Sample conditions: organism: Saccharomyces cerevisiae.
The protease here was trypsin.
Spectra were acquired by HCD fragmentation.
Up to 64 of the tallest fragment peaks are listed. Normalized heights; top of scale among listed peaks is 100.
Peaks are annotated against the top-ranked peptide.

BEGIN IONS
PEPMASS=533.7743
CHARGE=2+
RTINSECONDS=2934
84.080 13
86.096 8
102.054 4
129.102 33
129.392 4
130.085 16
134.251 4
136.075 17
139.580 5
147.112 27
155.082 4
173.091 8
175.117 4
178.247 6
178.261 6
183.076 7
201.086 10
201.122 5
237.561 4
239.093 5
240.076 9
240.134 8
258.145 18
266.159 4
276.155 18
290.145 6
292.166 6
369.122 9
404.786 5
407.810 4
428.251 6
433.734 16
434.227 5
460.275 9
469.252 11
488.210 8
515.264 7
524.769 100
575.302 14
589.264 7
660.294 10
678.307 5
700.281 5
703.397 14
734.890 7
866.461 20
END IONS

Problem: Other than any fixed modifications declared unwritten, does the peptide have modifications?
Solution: Negative.

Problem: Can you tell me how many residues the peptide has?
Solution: It contains 9 residues.

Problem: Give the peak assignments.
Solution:
* 147.112 = y1
* 276.155 = y2
* 460.275 = y4
* 575.302 = y5
* 703.397 = y6
* 866.461 = y7
* 433.734 = y7^2
* 469.252 = y8^2
* 201.086 = b2
* 678.307 = b6
* 129.102 = y1-H2O
* 130.085 = y1-NH3
* 258.145 = y2-H2O
* 183.076 = b2-H2O
* 589.264 = b5-H2O
* 660.294 = b6-H2O
* 102.054 = a1
* 173.091 = a2
* 524.769 = prec-H2O^2
* 292.166 = int(YK)
* 428.251 = int(KDAI)
* 84.080 = imm K-NH3
* 86.096 = imm L/I
* 136.075 = imm Y

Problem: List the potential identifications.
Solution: EAYKDAIEK
ID confidence: high, 99%
Not ruled out: nothing close

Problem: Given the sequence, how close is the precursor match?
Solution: Error -0.2 ppm vs. calculated m/z 533.7744.

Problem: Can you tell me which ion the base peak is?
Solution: Peak at m/z 524.769, assigned prec-H2O^2: the whole peptide after loss of water.